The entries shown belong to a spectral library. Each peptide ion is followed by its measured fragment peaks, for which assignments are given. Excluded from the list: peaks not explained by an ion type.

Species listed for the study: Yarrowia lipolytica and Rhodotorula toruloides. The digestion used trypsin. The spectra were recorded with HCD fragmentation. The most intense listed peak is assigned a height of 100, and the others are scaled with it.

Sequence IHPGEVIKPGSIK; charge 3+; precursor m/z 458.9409
110.070=10 (Imm-H)
129.101=11 (y1-18)
130.085=3 (y1-17)
147.112=4 (y1)
155.080=4 (internal PG)
223.154=10 (a2)
235.118=1 (internal HP)
242.113=1 (internal PGS)
251.149=34 (b2)
260.196=2 (y2)
284.123=9 (internal PGE)
286.138=1 (internal GEV)
355.197=5 (internal PGSI)
383.191=11 (internal PGEV)
404.249=1 (y4)
421.246=15 (y12^3)
483.292=3 (y5-18)
485.800=3 (y9^2)
496.276=5 (internal PGEVI)
501.302=20 (y5)
514.310=8 (y10^2)
534.265=1 (b5)
553.833=4 (y11-18^2)
558.314=1 (b11^2)
562.836=100 (y11^2)
611.384=1 (y6-18)
622.358=2 (y12-18^2)
624.372=2 (internal PGEVIK)
629.397=10 (y6)
631.365=2 (y12^2)
633.334=4 (b6)
742.481=9 (y7)
746.419=2 (b7)
841.546=5 (y8)
970.590=3 (y9)
1027.613=9 (y10)
Posterior probability: 99%